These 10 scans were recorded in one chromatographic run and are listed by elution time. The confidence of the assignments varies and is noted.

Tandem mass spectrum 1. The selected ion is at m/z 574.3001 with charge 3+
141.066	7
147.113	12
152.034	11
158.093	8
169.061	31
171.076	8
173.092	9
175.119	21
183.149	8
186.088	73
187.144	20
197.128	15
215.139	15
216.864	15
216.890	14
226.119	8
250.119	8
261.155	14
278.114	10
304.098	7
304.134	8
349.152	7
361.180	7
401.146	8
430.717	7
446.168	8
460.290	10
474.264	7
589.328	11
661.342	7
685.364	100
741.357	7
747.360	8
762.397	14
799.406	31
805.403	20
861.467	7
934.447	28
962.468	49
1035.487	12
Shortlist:
1) KVTYSSGHVTLSAENK	very likely, 90%
Intensity explained: 9%
Protein match: Complement component 5 (C5, A0A0F6QMJ3)
Stretches of unproven order: K1-V2, T3-H8, T10-E14
Fragment ions: 762.40 y7; 261.16 y2; 147.11 y1; 747.36 y14(2+); 861.47 y8; 430.72 b8(2+)
Likely co-fragmented peptide: GQYNPNLGER, 2+, precursor 574.28. Ions: 175.12 y1; 186.09 b2; 349.15 b3; 361.18 y3; 474.26 y4; 685.36 y6; 799.41 y7; 962.47 y8

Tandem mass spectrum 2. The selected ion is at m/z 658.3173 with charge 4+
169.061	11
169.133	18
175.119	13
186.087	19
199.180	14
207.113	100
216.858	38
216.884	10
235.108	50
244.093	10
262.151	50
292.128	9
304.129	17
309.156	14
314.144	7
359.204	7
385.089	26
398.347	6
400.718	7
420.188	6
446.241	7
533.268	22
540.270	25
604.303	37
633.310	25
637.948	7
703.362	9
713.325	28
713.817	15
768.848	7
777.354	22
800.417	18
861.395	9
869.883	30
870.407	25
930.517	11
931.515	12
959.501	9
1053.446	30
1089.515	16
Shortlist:
1) DFEKPEGPRPANSSSSGSPVASSPSR	very likely, 90%
Intensity explained: 29%
Protein match: Golgi brefeldin A resistant guanine nucleotide exchange factor 1 (GBF1, A0ABI0NXB0)
Stretches of unproven order: D1-P5, E6-S18
Fragment ions: 235.11 a2; 262.15 y2; 604.30 y6; 533.27 y5; 800.42 y8; 309.16 b5(2+); 175.12 y1; 703.36 y7; 400.72 y8(2+); 446.24 y4; 359.20 y3

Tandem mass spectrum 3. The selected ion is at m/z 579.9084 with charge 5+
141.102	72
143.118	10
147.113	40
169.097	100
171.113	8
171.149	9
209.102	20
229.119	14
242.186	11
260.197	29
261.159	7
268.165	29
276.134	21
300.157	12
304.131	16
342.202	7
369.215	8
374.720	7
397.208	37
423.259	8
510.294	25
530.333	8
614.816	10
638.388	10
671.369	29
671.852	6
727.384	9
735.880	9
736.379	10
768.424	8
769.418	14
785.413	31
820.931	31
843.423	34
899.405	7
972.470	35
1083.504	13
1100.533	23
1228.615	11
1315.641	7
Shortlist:
1) AHAHLDTGRREPWLLPSQYHEIIR	toss-up, 60%
2) something unlisted	toss-up, 40%
Fragment ions: 820.93 b14(2+); 209.10 b2; 769.42 y12-NH3(2+); 530.33 y4

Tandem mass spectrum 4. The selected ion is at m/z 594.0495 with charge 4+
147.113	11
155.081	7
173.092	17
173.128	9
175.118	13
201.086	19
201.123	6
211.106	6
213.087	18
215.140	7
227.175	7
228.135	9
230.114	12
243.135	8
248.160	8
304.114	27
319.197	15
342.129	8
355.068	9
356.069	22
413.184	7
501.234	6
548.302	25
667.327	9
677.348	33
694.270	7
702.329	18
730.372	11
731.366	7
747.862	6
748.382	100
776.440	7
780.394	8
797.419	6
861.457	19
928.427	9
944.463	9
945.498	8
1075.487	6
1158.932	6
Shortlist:
1) EAFTVHLKPDENMIAETQATK	very likely, 90%
Intensity explained: 60%
Protein match: FRAS1-related extracellular matrix protein 2 (FREM2, F1MFH3)
Stretches of unproven order: E1-A2, F3-M13, T17-Q18
Fragment ions: 748.38 y7; 677.35 y6; 548.30 y5; 861.46 y8; 201.09 b2; 213.09 int(PD); 173.09 a2; 319.20 y3; 230.11 int(TQ); 147.11 y1; 730.37 y7-H2O; 173.13 int(TV-CO); 248.16 y2; 342.13 int(PDE); 780.39 b7-H2O; 747.86 b13-H2O(2+); 201.12 int(TV)

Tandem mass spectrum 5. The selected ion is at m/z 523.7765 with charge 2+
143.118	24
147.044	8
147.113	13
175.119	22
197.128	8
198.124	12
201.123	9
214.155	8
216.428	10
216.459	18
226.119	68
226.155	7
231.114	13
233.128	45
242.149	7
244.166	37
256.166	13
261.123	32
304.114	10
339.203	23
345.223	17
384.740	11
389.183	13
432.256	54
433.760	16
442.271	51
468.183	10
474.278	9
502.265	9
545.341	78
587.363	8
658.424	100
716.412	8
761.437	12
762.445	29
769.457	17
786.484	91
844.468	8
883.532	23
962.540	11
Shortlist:
1) AMQELWLR	very likely, 90%
Intensity explained: 6%
Stretches of unproven order: A1-M2, W6-L7
Fragment ions: 175.12 y1; 474.28 y3; 716.41 y5; 844.47 y6; 587.36 y4
Likely co-fragmented peptide: YPQLLSGIR, 2+, precursor 523.80. Ions: 261.12 b2; 345.22 y3; 389.18 b3; 432.26 y4; 502.27 b4; 545.34 y5; 658.42 y6; 786.48 y7; 883.53 y8

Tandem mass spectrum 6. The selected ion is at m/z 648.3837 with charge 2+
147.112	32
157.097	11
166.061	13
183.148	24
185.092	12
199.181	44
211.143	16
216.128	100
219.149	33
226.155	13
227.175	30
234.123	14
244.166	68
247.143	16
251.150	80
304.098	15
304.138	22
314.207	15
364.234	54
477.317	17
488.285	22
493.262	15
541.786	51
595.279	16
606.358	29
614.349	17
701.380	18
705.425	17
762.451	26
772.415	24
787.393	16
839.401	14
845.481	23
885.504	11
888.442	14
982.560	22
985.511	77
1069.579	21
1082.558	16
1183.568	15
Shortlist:
1) LISPLASPVDGVK	near certain, 99%
Intensity explained: 21%
Protein match: AT-hook containing transcription factor 1 (AHCTF1, A0ABI0NZI5)
Stretches of unproven order: P8-V12
Fragment ions: 199.18 a2; 147.11 y1; 227.18 b2; 772.42 y8; 982.56 y10; 1069.58 y11; 701.38 y7; 614.35 y6; 314.21 b3; 885.50 y9
Likely co-fragmented peptide: LHIIEVGTPPTGNQPFPK, 3+, precursor 649.02. Ions: 244.17 y2; 251.15 b2; 364.23 b3; 477.32 b4; 488.29 y4; 606.36 b5; 705.43 b6; 762.45 b7; 985.51 y9; 1082.56 y10

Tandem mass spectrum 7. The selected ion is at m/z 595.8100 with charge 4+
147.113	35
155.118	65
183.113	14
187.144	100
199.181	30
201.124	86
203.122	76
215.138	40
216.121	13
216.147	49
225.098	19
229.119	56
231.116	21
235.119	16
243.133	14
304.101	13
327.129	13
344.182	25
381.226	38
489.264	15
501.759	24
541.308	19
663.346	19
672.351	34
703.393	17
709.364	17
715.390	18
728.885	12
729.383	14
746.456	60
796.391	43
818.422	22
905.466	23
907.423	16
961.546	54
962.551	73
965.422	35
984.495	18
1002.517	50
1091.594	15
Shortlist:
1) RLGVDLDRWMTIQSAEQPHK	very likely, 90%
Intensity explained: 19%
Protein match: NADH dehydrogenase [ubiquinone] iron-sulfur protein 5 (NDUFS5, Q02379)
Stretches of unproven order: R1-D5, L6-T11, A15-Q17, P18-H19
Fragment ions: 796.39 y7; 381.23 y3; 147.11 y1; 672.35 b11(2+); 663.35 b11-H2O(2+); 541.31 b5; 709.36 y6; 907.42 y8-NH3; 729.38 b12(2+) 13C; 728.89 b12(2+)

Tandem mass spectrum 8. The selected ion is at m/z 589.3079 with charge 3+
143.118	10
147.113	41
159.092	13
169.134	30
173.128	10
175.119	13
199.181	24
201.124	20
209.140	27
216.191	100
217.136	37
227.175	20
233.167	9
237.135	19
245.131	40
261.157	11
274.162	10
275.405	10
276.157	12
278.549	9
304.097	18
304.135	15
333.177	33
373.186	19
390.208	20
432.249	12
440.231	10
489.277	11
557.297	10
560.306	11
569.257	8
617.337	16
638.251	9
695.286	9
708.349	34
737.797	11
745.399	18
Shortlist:
1) LMIPFQQYQQVSQR	very likely, 90%
Intensity explained: 24%
Protein match: Nesprin-2 (SYNE2, F1MF78)
Stretches of unproven order: L1-M2, I3-Y8, S12-Q13
Fragment ions: 245.13 b2; 217.14 a2; 390.21 y3; 373.19 y3-NH3; 745.40 y6; 617.34 y5; 175.12 y1; 489.28 y4

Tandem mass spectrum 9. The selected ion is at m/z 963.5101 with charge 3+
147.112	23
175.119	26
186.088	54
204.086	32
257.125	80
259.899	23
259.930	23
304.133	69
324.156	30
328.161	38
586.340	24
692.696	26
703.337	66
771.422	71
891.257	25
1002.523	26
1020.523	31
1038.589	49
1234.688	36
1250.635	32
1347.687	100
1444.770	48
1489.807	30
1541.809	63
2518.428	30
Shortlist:
1) GQAAPPEPSVGLAATPPPPDSPQEPLVLR	very likely, 90%
Intensity explained: 53%
Protein match: Transmembrane and ubiquitin-like domain-containing protein 1 (TMUB1, Q3ZBI9)
Stretches of unproven order: G1-Q2, P5-T15, P18-D20, S21-L28
Fragment ions: 1347.69 b15; 257.13 b3; 771.42 y14(2+); 1541.81 b17; 186.09 b2; 1038.59 y9; 1444.77 b16; 328.16 b4; 324.16 int(PPE); 175.12 y1

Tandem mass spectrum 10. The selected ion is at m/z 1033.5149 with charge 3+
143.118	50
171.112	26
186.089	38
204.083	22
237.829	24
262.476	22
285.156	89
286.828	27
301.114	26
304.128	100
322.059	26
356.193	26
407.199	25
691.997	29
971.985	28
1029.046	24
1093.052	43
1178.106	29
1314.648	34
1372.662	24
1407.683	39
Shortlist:
1) AVNADGSEGLELMSPIVTIGREEGLC[+57.0215]QPR	very likely, 90%
Intensity explained: 52%
Protein match: FRAS1-related extracellular matrix protein 2 (FREM2, F1MFH3)
Stretches of unproven order: A1-V2, D5-E8, G9-L10, E11-L12, M13-T18, I19-R29
Fragment ions: 285.16 b3; 143.12 a2; 1093.05 y19(2+); 1407.68 y26(2+); 1314.65 y11; 1178.11 y21(2+); 971.99 y17(2+); 171.11 b2; 301.11 int(NAD); 356.19 b4

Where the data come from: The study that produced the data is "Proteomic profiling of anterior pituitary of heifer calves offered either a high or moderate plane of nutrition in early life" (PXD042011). The origin of the sample is Bos taurus. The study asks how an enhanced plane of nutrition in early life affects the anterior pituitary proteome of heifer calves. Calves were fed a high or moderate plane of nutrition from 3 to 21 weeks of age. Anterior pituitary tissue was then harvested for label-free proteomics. Proteolysis was carried out with trypsin. Acquired on Q Exactive HF with HCD.